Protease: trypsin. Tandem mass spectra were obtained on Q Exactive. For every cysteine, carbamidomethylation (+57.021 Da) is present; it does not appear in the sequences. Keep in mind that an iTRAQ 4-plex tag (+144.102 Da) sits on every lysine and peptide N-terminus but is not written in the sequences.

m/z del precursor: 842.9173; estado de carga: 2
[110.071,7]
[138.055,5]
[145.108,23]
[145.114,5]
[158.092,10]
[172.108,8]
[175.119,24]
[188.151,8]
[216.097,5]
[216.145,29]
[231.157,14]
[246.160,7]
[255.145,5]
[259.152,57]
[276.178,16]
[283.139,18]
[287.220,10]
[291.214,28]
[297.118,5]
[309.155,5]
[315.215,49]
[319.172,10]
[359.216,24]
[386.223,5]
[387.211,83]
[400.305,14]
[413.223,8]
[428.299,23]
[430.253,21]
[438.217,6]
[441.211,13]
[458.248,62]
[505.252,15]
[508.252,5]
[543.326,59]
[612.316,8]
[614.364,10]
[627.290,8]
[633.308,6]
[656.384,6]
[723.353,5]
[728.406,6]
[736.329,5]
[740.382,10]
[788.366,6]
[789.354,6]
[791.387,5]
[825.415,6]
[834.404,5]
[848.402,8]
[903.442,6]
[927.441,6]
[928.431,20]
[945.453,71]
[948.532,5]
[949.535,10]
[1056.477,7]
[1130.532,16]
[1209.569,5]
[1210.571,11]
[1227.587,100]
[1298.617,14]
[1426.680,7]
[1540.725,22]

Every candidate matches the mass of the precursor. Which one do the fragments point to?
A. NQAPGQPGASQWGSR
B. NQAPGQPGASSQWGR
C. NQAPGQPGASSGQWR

Answer: A, NQAPGQPGASQWGSR.

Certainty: 99%
Assignments: y1 at 175.12; y3 at 319.17; y4 at 505.25; y5 at 633.31; y7 at 791.39; y8 at 848.40; y9 at 945.45; y11 at 1130.53; y12 at 1227.59; y13 at 1298.62; y14 at 1426.68; b1 at 259.15; b2 at 387.21; b3 at 458.25; b5 at 612.32; b6 at 740.38; y1-NH3 at 158.09; y9-H2O at 927.44; y9-NH3 at 928.43; y10-NH3 at 1056.48; y12-H2O at 1209.57; b6-NH3 at 723.35; a1 at 231.16; a2 at 359.22; a3 at 430.25; precursor-NH3^2 at 834.40; internal SQ at 216.10; internal PGQ at 283.14; internal PGASQ at 441.21; internal PGQPGA at 508.25; internal PGASQW at 627.29; whole tag at 145.11